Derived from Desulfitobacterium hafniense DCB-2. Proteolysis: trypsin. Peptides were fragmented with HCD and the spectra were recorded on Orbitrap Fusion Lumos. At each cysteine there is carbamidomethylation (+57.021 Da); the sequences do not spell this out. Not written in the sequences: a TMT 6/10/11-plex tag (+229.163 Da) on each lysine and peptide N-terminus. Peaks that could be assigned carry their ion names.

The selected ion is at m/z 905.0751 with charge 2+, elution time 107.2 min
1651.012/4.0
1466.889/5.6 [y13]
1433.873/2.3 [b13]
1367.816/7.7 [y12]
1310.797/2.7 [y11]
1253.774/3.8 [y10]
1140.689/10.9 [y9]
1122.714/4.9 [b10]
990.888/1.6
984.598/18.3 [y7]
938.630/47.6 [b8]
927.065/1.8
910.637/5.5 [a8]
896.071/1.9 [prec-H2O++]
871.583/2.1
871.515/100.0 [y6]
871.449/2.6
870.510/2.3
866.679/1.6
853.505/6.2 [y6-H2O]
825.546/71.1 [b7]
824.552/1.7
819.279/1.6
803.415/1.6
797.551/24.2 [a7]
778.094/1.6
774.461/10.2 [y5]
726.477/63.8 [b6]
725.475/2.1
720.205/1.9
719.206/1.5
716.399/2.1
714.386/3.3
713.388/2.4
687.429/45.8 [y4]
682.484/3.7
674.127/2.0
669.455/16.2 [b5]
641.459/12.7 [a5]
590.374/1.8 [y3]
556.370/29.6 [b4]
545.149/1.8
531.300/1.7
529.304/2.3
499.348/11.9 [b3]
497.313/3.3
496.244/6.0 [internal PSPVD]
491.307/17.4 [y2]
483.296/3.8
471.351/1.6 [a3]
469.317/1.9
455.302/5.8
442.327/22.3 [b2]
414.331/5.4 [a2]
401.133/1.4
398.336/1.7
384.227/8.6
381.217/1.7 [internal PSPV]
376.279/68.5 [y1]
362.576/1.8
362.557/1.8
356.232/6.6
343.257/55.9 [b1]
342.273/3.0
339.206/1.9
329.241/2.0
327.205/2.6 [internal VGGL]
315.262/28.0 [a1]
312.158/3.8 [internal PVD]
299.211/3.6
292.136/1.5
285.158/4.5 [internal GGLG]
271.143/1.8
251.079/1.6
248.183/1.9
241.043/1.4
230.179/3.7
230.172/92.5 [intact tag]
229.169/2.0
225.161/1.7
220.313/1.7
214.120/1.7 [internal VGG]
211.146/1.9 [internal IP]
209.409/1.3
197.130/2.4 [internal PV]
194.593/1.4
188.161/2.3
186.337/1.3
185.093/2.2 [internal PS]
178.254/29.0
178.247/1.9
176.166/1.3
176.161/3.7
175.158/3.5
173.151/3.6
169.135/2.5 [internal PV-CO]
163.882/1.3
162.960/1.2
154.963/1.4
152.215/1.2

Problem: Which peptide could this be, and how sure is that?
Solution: IVGGLGVIPSPVDK
Confidence: 99%

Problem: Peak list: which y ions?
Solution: y1, y2, y3, y4, y5, y6, y7, y9, y10, y11, y12 and y13.